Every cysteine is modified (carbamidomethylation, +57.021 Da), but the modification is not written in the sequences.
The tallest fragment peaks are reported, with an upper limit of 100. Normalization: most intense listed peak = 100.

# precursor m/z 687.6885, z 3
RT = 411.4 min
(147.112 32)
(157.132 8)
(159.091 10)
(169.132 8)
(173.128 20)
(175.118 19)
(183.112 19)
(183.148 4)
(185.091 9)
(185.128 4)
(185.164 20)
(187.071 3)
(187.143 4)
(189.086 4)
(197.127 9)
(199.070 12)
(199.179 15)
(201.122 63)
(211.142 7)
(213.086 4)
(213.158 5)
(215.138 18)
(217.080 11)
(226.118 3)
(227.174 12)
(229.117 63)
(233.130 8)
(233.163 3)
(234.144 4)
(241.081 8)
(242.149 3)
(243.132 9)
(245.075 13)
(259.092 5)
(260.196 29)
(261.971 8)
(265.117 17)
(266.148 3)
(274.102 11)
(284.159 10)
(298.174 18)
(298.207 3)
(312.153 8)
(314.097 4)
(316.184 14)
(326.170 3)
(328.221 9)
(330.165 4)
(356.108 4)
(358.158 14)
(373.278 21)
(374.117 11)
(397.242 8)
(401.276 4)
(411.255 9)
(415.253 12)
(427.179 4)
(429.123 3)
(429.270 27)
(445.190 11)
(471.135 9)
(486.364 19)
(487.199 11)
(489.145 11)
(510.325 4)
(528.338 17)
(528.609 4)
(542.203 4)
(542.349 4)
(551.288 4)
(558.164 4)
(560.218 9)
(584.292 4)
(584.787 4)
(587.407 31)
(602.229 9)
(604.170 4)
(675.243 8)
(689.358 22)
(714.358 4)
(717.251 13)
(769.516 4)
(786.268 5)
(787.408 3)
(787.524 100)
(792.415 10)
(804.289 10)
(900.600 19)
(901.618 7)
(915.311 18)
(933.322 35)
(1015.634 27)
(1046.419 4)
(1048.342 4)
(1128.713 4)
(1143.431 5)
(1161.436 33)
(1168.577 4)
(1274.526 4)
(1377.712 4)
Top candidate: LDEEDDSELDIVTTLLIK
Est. probability: 0.99
Modified residues: none
Elemental formula: C89H149N19O36
Calculated monoisotopic mass: 2060.0413 Da
Error: +1.2 ppm
Matched intensity: 69%
Backbone bonds with an ion: 15 of 17
Protein match: Nucleophosmin (TRIADDRAFT_58657, B3S3B2)
Position in protein: 24-41
Measured neutral mass: 2060.044 Da
Order not fixed by the main ion series: L1-D2, V12-T13
Peak identities: 147.112 y1 | 185.164 int IV-CO | 187.143 y3++ | 189.086 int SE-CO | 197.127 int TL-H2O | 199.070 int SE-H2O | 199.179 int LL-CO | 201.122 a2 | 213.158 int IV | 215.138 int TL | 217.080 int SE | 227.174 int LL | 229.117 b2 | 241.081 int EE-H2O | 243.132 int EL | 245.075 int DE | 259.092 int EE | 260.196 y2 | 298.174 int TTL-H2O | 316.184 int TTL | 328.221 int TLL | 330.165 a3 | 356.108 int DEE-H2O | 358.158 b3 | 373.278 y3 | 374.117 int DEE | 415.253 int IVTT | 429.270 int TTLL | 445.190 int DSEL | 486.364 y4 | 487.199 b4 | 489.145 int DEED | 587.407 y5 | 602.229 b5 | 717.251 b6 | 769.516 y7-H2O | 786.268 b7-H2O | 787.524 y7 | 804.289 b7 | 900.600 y8 | 915.311 b8-H2O | 933.322 b8 | 1015.634 y9 | 1046.419 b9 | 1128.713 y10 | 1143.431 b10-H2O | 1161.436 b10 | 1274.526 b11

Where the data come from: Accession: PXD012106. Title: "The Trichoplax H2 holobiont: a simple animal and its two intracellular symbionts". The sample material stems from Trichoplax sp. H2. Sample details: material: whole animals. Enzyme: trypsin. Instrument used: Q Exactive. Fragmentation used: HCD.